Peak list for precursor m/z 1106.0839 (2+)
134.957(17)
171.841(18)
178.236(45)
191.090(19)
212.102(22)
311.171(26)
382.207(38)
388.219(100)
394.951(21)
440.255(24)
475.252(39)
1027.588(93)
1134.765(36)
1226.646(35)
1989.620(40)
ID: NPVASLTSSQAQPATAVLSPGSK
How sure: probable, 90%
Precursor mass error: -0.5 ppm; Matched intensity: 55%; Cleavages seen: 6 of 22; From protein: Protein purity of essence (LOC113494523, A0A7E5VK81); Protein positions: 208-230; Stretches of unproven order: N1-P2, S5-Q12, P13-L18, P20-K23
What each peak is: 212.102 b2; 311.171 b3; 382.207 b4; 388.219 y4; 475.252 y5; 1027.588 y11

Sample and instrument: Organisms in this study: Spodoptera frugiperda and Trichoplusia ni. The sample: strain: High Five; material: cells; extract: tryptic peptides, high pH reversed-phase prefractionated; method: MaxQuant Andromeda peak list, HCD FTMS. Protein cleavage by trypsin. Processing: isotope clusters collapsed and converted to charge 1; other peaks left as measured.